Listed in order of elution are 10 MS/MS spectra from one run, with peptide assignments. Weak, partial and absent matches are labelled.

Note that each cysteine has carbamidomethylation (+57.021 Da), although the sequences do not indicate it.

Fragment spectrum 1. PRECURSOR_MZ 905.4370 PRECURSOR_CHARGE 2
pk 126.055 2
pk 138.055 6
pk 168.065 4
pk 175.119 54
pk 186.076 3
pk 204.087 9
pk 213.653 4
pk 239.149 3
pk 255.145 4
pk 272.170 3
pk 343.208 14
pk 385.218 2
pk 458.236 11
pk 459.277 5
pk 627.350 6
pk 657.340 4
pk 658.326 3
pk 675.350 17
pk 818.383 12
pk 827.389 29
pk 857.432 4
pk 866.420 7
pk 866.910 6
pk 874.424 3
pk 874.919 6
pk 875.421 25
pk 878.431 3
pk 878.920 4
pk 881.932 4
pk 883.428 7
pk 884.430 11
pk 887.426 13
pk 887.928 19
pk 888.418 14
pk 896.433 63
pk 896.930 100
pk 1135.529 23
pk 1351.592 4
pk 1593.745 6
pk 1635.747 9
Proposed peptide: VRELETEYDSEQRR
Estimated confidence: 90%
Mass error: -3.2 ppm
Observed mass: 1808.859 Da
Order not shown by the fragments: V1-E3, L4-E5, T6-E7, Y8-D9, S10-E11, Q12-R13
Explained peaks: y1 175.12, b2-NH3 239.15, b3 385.22, y3 459.28, b5 627.35, y5-H2O 657.34, y5-NH3 658.33, y5 675.35, b13++ 818.38, b7 857.43, precursor-H2O++ 896.43, precursor-NH3++ 896.93, b9 1135.53, b11 1351.59, b13 1635.75

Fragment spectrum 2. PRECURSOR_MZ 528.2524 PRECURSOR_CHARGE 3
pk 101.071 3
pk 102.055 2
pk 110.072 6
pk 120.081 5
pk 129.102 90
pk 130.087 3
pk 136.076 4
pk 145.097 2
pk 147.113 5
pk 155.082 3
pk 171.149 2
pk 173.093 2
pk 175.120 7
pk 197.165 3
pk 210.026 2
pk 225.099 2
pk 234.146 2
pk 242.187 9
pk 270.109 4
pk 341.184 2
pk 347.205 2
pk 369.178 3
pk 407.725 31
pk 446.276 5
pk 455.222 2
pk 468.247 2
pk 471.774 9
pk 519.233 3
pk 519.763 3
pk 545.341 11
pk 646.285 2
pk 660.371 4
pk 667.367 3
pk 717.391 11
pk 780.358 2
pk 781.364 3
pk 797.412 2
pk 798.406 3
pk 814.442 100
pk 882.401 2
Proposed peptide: QDQDVAQMNHQLR
Estimated confidence: 90%
Mass error: +2.3 ppm
Observed mass: 1581.735 Da
Order not shown by the fragments: Q1-Q7, N9-L12
Explained peaks: a1 101.07, H immonium 110.07, y1 175.12, y7-NH3++ 455.22, y5 667.37, y6-NH3 781.36, y6 798.41

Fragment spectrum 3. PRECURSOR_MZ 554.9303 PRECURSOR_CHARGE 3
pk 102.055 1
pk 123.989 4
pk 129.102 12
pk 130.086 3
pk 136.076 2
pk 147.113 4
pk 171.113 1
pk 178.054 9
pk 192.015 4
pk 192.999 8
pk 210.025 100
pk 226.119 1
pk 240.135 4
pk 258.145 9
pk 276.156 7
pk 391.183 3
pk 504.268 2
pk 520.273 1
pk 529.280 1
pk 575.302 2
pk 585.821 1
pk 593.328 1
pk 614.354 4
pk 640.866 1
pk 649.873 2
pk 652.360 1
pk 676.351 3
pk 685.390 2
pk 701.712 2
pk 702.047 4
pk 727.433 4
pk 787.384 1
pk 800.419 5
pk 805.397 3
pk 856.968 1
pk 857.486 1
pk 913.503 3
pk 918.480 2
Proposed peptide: YPTSIQLDGSDAMHK
Estimated confidence: 60%
Observed mass: 1661.769 Da
Explained peaks: y1-H2O 129.10, y1-NH3 130.09, Y immonium 136.08, y1 147.11

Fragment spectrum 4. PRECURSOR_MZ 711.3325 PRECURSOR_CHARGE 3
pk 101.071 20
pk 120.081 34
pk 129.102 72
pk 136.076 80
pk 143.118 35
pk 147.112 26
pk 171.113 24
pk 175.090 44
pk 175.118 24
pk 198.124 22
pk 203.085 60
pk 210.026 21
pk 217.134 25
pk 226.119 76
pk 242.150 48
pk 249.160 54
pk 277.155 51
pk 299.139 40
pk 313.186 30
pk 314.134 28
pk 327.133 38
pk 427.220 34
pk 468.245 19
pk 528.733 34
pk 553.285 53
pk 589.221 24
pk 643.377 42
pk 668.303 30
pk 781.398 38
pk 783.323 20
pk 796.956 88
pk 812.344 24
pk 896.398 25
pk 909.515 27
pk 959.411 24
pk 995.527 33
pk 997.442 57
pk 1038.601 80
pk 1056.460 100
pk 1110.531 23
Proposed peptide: YLVASGSNQGVPFNDDYASK
Estimated confidence: 90%
Mass error: -4.8 ppm
Observed mass: 2130.976 Da
Order not shown by the fragments: Y1-L2, V3-V11, N14-D16, Y17-S19
Explained peaks: Q immonium 101.07, F immonium 120.08, y1-H2O 129.10, Y immonium 136.08, y1 147.11, a2 249.16, b2 277.16, y4 468.25, y9++ 528.73, internal PFNDD 589.22, y7 812.34, y8 959.41, y9 1056.46

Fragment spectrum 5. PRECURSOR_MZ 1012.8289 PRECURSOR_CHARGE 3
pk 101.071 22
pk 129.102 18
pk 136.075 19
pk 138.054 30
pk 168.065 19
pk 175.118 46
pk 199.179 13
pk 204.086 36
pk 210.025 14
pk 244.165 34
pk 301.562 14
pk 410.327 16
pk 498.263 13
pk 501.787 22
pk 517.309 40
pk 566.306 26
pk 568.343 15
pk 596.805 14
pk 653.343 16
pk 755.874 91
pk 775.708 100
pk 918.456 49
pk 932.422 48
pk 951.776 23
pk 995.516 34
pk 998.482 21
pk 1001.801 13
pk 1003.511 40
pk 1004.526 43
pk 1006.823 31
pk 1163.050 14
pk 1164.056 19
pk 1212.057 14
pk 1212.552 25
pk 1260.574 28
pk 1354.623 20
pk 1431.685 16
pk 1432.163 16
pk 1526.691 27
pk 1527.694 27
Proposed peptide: ALQNAVDQASQREDSYEETIRDLTQR
Estimated confidence: 90%
Mass error: +3.4 ppm
Observed mass: 3035.465 Da
Order not shown by the fragments: A1-A5, V6-D7, Q8-S10, Q11-D14, S15-E17, T19-D22, L23-Q25
Explained peaks: Q immonium 101.07, Y immonium 136.08, y1 175.12, b5 498.26, y8++ 501.79, y4 517.31, y9++ 566.31, y12++ 755.87, b10 998.48, precursor-H2O+++ 1006.82, y19++ 1163.05, y20-NH3++ 1212.06, y20-NH3++ 13C 1212.55, b22++ 1260.57, b25++ 1431.69, b14 1526.69, b14 13C 1527.69

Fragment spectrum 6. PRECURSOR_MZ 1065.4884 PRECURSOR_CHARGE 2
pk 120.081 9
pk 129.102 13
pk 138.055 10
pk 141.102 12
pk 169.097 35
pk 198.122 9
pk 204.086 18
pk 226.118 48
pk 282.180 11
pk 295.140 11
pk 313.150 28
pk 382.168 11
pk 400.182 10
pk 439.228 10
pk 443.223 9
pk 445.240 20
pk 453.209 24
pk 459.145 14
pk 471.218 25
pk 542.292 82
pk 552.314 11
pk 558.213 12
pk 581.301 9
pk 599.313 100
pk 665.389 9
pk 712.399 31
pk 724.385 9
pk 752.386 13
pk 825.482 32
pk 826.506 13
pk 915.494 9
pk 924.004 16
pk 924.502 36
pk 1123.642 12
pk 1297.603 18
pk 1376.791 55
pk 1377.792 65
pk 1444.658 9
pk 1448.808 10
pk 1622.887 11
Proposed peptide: NDDNVKFPFQVSFSDENK
Estimated confidence: 60%
Observed mass: 2128.962 Da
Explained peaks: F immonium 120.08, y1-H2O 129.10, b4 459.15, b5 558.21, y11 1297.60, y12 1444.66

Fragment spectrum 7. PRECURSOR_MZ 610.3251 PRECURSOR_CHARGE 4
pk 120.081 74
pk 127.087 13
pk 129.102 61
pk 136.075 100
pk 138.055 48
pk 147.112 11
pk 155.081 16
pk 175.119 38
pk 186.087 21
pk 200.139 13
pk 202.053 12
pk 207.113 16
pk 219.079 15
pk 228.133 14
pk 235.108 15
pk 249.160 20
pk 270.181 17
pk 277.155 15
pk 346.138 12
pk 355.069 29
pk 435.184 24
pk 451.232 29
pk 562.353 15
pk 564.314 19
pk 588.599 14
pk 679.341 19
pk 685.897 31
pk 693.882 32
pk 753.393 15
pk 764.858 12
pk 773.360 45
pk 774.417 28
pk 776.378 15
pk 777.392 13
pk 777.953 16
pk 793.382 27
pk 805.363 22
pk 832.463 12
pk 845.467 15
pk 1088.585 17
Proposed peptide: FSEAIIDYIANIDKAPDTSVKK
Estimated confidence: 90%
Mass error: -1.1 ppm
Observed mass: 2437.271 Da
Order not shown by the fragments: F1-S2, E3-A4, I5-D7, Y8-I9, A10-I12, D13-K14, A15-D17, T18-K21
Explained peaks: F immonium 120.08, y1-H2O 129.10, Y immonium 136.08, y1 147.11, a2 207.11, b2 235.11, b3-H2O 346.14, b4 435.18, y5 562.35, y13++ 693.88, b7 776.38, y8 845.47, y10 1088.59

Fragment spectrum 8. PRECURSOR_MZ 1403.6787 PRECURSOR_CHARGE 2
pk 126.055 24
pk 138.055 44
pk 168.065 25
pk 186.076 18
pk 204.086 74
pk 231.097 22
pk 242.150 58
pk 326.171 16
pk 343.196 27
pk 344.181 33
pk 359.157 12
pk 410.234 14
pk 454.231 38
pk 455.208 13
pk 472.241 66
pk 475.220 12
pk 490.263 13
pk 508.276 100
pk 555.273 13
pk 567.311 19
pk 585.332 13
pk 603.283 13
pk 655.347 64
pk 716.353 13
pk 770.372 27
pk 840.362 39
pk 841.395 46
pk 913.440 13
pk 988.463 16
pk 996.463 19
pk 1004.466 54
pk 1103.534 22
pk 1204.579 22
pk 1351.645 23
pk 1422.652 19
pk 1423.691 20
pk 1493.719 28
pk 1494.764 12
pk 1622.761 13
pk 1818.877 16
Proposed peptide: IQTEIMTNGPVEAAFTVYADFPTYK
Estimated confidence: 99%
Mass error: -5.1 ppm
Observed mass: 2805.343 Da
Order not shown by the fragments: I1-Q2, T7-G9, P10-V11, P22-K25
Explained peaks: internal TE 231.10, b2 242.15, b3-NH3 326.17, b3 343.20, internal TEI 344.18, internal QTE 359.16, b4-H2O 454.23, b4-NH3 455.21, b4 472.24, internal TEIM 475.22, y4-H2O 490.26, y4 508.28, b5-H2O 567.31, b5 585.33, y5 655.35, b6 716.35, y6 770.37, y7 841.40, b8-H2O 913.44, b9 988.46, y8 1004.47, y9 1103.53, y10 1204.58, y11 1351.65, y13 1493.72, y14 1622.76, y16 1818.88

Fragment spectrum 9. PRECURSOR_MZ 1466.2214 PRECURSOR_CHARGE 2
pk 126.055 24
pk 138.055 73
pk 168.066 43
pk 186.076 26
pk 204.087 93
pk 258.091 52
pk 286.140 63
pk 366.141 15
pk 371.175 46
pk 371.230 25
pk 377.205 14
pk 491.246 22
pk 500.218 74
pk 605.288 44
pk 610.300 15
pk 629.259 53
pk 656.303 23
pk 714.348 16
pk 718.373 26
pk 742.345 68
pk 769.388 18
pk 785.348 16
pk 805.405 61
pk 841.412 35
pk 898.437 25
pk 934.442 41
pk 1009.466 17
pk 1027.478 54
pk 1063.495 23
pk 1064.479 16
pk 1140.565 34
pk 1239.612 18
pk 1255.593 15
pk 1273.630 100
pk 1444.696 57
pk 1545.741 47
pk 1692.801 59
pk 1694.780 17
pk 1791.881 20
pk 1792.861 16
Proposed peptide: LGDLPCLEELVFTGNPLEESLNNTEK
Estimated confidence: 99%
Mass error: +2.2 ppm
Observed mass: 2930.428 Da
Order not shown by the fragments: L1-D3, L4-C6, G14-N15, P16-L17, T24-K26
Explained peaks: internal PC 258.09, b3 286.14, internal LPC 371.18, y3 377.21, y4 491.25, internal PCLE 500.22, y5 605.29, internal PCLEE 629.26, b6 656.30, y13-NH3++ 714.35, y6 718.37, internal PCLEEL 742.35, b7 769.39, y7 805.41, b8 898.44, y8 934.44, b9-H2O 1009.47, b9 1027.48, y9 1063.50, b10 1140.57, b11 1239.61, y11 1273.63, y13 1444.70, y14 1545.74, y15 1692.80, y16 1791.88

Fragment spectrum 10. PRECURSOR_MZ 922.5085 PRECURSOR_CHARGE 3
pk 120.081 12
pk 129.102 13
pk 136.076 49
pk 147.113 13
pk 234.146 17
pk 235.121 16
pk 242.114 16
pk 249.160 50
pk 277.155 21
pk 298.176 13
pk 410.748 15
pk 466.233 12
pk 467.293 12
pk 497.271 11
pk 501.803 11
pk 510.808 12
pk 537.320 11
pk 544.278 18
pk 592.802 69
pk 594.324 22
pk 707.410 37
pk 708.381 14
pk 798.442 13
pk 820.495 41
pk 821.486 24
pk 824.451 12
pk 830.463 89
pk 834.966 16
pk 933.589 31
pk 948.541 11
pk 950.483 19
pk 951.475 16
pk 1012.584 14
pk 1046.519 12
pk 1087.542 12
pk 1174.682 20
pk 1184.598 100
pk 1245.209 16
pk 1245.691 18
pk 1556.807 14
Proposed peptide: YLPPATQVILISATLPHEILEMTSK
Estimated confidence: 90%
Mass error: -1.7 ppm
Observed mass: 2764.504 Da
Order not shown by the fragments: Y1-L2, P3-V8, S12-L15, E18-E21, M22-T23
Explained peaks: y1-H2O 129.10, Y immonium 136.08, y1 147.11, y2 234.15, internal PH 235.12, a2 249.16, b2 277.16, y4 466.23, internal PATQV 497.27, y9++ 544.28, y10++ 592.80, internal PPATQV 594.32, y23+++ 830.46, y17++ 948.54, y8 950.48, y9 1087.54, y10 1184.60, y23++ 1245.21, y14 1556.81

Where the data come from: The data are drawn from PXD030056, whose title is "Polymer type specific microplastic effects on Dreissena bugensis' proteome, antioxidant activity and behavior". Species: Dreissena rostriformis bugensis. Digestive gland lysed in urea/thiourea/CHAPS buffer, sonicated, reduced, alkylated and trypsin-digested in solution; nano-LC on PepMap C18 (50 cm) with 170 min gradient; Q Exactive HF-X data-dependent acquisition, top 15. Sample conditions: material: digestive gland. The peptides result from digestion with trypsin. Run on Q Exactive HF-X.